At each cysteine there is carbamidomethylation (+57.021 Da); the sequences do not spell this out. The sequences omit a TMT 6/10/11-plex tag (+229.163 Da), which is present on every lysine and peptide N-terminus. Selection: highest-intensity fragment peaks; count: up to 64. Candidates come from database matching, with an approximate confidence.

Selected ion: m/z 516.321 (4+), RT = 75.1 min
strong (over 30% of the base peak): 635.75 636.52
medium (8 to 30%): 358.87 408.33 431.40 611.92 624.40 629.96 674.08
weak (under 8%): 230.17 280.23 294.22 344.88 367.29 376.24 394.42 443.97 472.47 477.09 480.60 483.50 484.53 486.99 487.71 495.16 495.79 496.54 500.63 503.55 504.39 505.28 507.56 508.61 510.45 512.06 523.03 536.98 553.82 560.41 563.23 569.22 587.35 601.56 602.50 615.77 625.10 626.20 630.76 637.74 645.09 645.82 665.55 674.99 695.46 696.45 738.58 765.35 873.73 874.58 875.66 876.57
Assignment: KEVQEEQKK [99%]
Mods: only the fixed ones
Elemental formula: C80[13C]16H164N18[15N]4O26
Share of listed intensity explained: 21%
Bond coverage: 7 of 8
Protein match: NAD(P)H dehydrogenase [quinone] 1 (Nqo1, P05982)
Precursor neutral mass: 2061.255 Da
Fragment annotation: [(358.87, "b2(2+)"), (431.40, "y3(2+)"), (624.40, "y6(2+)"), (408.33, "b3(2+)"), (674.08, "y7(2+)"), (495.79, "y4(2+)"), (536.98, "b5(2+)"), (601.56, "b6(2+)"), (560.41, "y5(2+)"), (472.47, "b4(2+)"), (738.58, "y8(2+)"), (376.24, "y1"), (587.35, "b1")]

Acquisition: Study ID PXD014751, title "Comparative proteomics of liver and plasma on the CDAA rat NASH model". The biological material was derived from Rattus norvegicus. Recorded for this sample: strain: Han Wistar (RjHan:WI); time: 12 weeks on diet; diet: CDAA and CSAA animals mixed in one TMT plex. Proteins were subjected to digestion with trypsin. The peptide ions were fragmented by CID; the mass spectrometer was Orbitrap Fusion Lumos. Fragment m/z values are accurate only to about 0.5.